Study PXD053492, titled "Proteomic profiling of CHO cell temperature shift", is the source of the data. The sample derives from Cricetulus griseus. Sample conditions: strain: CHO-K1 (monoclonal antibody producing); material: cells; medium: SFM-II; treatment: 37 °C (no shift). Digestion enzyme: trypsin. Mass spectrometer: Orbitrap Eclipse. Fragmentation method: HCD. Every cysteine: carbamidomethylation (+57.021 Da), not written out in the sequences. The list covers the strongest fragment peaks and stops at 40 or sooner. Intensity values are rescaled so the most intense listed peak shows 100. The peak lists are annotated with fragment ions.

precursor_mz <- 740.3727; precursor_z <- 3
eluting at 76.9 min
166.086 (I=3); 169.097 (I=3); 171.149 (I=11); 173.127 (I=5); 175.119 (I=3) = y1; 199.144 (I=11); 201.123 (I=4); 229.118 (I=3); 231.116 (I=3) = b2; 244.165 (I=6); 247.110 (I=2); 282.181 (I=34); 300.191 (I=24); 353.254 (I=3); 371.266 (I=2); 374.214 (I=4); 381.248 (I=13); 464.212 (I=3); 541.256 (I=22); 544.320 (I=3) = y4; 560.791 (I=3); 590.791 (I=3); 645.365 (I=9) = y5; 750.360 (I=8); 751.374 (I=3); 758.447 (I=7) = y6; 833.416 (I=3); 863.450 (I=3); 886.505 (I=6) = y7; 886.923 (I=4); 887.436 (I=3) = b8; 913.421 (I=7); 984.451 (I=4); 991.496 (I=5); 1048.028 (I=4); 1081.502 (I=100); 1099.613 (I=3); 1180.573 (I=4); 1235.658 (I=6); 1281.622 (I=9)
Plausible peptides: {"VMVATQQEM[Oxidation]NNAQLTLQQR": "80%", "VM[Oxidation]VATQQEMNNAQLTLQQR": "10%"}
Localization is not certain.
Protein match: NADH dehydrogenase [ubiquinone] 1 beta subcomplex subunit 7 (Ndufb7, G3HD23)
Location: 38-56
Species: Cricetulus griseus
Measured neutral mass: 2218.096 Da